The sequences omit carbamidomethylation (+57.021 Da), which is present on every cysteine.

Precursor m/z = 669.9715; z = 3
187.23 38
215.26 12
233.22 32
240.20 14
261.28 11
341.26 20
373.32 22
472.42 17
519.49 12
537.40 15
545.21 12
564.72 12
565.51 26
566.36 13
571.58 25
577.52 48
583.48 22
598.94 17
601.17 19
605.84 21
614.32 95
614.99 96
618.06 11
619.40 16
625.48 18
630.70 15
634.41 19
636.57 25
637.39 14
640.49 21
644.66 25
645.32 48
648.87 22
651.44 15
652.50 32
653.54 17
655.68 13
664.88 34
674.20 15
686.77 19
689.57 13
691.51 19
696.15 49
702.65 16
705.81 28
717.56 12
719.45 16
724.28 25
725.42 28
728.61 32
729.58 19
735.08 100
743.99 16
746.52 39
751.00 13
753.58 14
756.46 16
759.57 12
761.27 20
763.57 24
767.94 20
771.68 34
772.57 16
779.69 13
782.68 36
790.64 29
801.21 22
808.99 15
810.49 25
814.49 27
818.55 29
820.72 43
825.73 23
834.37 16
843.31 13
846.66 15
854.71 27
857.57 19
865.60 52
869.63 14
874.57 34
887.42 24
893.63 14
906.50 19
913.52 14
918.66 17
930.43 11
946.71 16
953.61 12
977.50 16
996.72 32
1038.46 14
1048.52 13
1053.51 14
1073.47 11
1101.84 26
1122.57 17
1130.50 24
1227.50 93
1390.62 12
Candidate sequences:
1. FIQQTYPGGESQAEHCR (firm)
Elemental formula: C85H126N26O29S
Calculated monoisotopic mass: 2006.8905 Da
Explained intensity: 20%
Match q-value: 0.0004
Protein match: Programmed cell death 6-interacting protein isoform X1 (PDCD6IP, A0ABM5GQJ2)
Species: Pogona vitticeps
Residues the ladder does not order: F1-I2, G9-E10, S11-A13, E14-R17
Peak identities: 601.17 y4 | 887.42 y7 | 1073.47 y9 | 537.40 y9 2+ | 1130.50 y10 | 1227.50 y11 | 614.32 y11 2+ | 1390.62 y12 | 696.15 y12 2+ | 746.52 y13 2+ | 810.49 y14 2+ | 874.57 y15 2+ | 261.28 b2 | 233.22 a2

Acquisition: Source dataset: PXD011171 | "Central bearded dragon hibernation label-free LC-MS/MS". Material from Pogona vitticeps was analysed. Cleaved with trypsin. For these measurements the instrument was Orbitrap Fusion Lumos. Low-resolution MS/MS; allow 0.5 m/z on fragment masses.